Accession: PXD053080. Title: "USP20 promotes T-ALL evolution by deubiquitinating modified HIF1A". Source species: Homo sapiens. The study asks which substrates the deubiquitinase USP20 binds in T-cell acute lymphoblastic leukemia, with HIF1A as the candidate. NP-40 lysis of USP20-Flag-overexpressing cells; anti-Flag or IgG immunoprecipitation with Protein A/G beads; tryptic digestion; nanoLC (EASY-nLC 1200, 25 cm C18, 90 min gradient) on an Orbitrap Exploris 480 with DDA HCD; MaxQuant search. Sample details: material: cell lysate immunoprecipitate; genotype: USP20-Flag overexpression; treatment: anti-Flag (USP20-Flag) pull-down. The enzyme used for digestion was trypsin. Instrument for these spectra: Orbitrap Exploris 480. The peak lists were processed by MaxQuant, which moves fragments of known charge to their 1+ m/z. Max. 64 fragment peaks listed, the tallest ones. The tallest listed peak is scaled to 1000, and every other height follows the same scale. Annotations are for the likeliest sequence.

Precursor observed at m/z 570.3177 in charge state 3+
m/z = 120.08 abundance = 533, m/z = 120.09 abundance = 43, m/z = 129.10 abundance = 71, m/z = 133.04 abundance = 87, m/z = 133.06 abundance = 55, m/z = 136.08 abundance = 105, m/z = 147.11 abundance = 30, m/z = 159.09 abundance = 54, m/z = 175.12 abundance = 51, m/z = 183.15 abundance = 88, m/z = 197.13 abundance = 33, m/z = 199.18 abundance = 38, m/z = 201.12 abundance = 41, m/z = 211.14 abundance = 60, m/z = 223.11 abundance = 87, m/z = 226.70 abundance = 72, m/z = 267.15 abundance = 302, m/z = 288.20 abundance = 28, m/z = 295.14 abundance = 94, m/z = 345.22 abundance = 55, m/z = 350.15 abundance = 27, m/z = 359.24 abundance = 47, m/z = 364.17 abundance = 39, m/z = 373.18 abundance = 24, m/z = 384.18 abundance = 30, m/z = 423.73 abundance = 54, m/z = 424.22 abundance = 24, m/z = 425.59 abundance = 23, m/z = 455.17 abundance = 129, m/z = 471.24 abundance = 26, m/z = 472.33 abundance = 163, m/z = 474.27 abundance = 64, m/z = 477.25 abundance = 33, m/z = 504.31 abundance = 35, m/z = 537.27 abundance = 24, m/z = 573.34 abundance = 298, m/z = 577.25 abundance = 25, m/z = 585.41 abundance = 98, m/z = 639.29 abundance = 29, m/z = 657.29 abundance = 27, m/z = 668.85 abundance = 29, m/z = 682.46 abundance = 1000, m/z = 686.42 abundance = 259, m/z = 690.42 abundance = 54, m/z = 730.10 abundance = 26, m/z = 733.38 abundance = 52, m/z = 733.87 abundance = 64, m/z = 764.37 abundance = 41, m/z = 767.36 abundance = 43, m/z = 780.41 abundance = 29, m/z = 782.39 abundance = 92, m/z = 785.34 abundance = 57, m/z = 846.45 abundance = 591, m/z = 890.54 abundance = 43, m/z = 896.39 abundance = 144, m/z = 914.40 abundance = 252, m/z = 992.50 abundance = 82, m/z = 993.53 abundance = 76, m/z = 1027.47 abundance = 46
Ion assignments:
- y1, 175.12
- y2, 288.20
- y3, 359.24
- y4, 472.33
- y5, 585.41
- y6, 682.46
- b5, 657.29
- b6, 785.34
- b7, 914.40
- b8, 1027.47
- b5-18, 639.29
- b6-18, 767.36
- b6-18^2, 384.18
- b7-18, 896.39
- imm(Y), 136.08
Assignment: EYNHLQEIPIIALR
Confidence: high, 99%
Alternative assignments: none
Mods: none; Chemical formula: C78H125N21O22; Precursor error: +0.3 ppm; Bond coverage: 9 of 13; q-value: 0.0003; Source protein: E3 ubiquitin-protein ligase HERC2 (HERC2, O95714); Protein's organism: Homo sapiens; Observed mass: 1707.931 Da; Peptide ends: one end was not made by the enzyme